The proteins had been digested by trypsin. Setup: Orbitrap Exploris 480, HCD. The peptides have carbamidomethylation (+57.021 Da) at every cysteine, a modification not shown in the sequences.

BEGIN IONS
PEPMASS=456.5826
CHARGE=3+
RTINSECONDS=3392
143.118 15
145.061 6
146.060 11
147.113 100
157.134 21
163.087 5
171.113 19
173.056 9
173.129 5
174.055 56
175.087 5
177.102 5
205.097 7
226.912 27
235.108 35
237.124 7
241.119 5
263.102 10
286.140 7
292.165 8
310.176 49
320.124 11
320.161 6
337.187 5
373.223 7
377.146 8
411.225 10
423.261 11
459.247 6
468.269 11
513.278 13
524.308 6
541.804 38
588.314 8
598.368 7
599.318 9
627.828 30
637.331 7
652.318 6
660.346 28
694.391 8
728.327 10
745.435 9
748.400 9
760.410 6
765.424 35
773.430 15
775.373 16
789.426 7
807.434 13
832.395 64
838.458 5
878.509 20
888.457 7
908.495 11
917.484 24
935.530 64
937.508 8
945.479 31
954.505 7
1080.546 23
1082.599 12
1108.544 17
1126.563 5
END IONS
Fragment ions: 147.113 [y1 +K], 310.176 [y2 +Y], 423.261 [y3 +I], 694.391 [y5 +RD], 765.424 [y6 +A], 878.509 [y7 +L], 935.530 [y8 +G], 468.269 [y8 2+], 1082.599 [y9 +F], 541.804 [y9 2+], 599.318 [y10 2+ +D], 627.828 [y11 2+ +G], 171.113 [b2 +IG], 286.140 [b3 +D], 945.479 [b9], 292.165 [y2-H2O], 748.400 [y6-NH3], 143.118 [a2], 917.484 [a9], 145.061 [int. GD-CO], 173.056 [int. GD], 177.102 [int. FG-CO], 205.097 [int. FG], 235.108 [int. DF-CO], 263.102 [int. DF], 320.124 [int. GDF], 377.146 [int. GDFG]
Suggested sequence: IGDFGLARDIYK
Est. probability: 99%
Chemical formula: C63H98N16O18 | Theoretical neutral mass: 1366.7245 Da | Mass error: +1.1 ppm | Share of listed intensity explained: 56% | Bond coverage: 10 of 11 | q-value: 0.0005